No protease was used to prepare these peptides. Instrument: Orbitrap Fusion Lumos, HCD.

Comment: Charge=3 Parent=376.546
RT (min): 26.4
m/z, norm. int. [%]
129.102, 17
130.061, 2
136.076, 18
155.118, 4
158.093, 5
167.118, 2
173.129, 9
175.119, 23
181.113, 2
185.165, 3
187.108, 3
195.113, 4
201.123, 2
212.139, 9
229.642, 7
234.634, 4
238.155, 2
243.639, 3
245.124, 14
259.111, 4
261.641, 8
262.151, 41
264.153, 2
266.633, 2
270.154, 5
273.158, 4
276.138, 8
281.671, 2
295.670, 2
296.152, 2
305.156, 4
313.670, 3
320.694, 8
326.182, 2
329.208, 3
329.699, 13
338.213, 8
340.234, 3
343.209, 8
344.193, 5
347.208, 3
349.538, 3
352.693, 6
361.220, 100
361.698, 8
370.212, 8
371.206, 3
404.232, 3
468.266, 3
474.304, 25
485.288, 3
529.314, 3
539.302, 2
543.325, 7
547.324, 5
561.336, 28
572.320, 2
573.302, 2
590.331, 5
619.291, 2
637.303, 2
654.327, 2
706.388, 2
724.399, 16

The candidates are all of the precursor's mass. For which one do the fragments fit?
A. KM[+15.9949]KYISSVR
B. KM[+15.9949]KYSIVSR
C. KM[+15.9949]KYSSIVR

Option B: KM[+15.9949]KYSIVSR. Matched b and y ion counts: 7 for A, 10 for B and 7 for C.

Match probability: 99%
Assignments: 175.119 y1, 262.151 y2, 361.220 y3, 181.113 y3(2+), 474.304 y4, 561.336 y5, 724.399 y6, 276.138 b2, 404.232 b3, 654.327 b5, 158.093 y1-NH3, 245.124 y2-NH3, 343.209 y3-H2O, 344.193 y3-NH3, 543.325 y5-H2O, 706.388 y6-H2O, 212.139 b2-CH4SO, 259.111 b2-NH3, 130.061 b2-NH3(2+), 340.234 b3-CH4SO, 590.331 b5-CH4SO, 637.303 b5-NH3, 173.129 internal SI-CO, 187.108 internal VS, 201.123 internal SI, 136.076 imm. Y